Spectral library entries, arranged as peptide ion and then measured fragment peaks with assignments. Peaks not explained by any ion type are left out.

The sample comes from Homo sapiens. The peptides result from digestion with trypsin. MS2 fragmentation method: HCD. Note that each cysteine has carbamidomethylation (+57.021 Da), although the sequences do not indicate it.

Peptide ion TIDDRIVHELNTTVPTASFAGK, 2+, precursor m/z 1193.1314
{120.082, 3} Imm-F
{129.103, 11} y1-H2O
{147.114, 4} y1
{199.110, 3} int. PT
{204.136, 10} y2
{243.136, 3} int. EL
{275.174, 11} y3
{339.170, 4} int. ELN-H2O
{357.178, 5} int. ELN
{422.244, 11} y4
{509.277, 13} y5
{540.284, 3} y11++
{580.311, 4} y6
{601.303, 4} b5
{681.374, 3} y7
{714.377, 5} b6
{745.889, 8} b13-H2O++
{760.404, 5} y8-H2O
{778.413, 100} y8
{795.429, 9} b7-H2O
{804.428, 9} b14++
{813.449, 10} b7
{877.484, 4} y9
{884.484, 10} y17-NH3++
{950.506, 5} b8
{971.043, 5} y18++
{978.520, 3} y10
{1028.554, 27} y19++
{1056.056, 3} b19++
{1079.561, 13} b9
{1091.572, 4} b20++
{1184.120, 9} precursor-H2O++
{1184.628, 31} precursor-NH3++
{1306.709, 11} y13
{1607.849, 35} b14
Confidence: 99%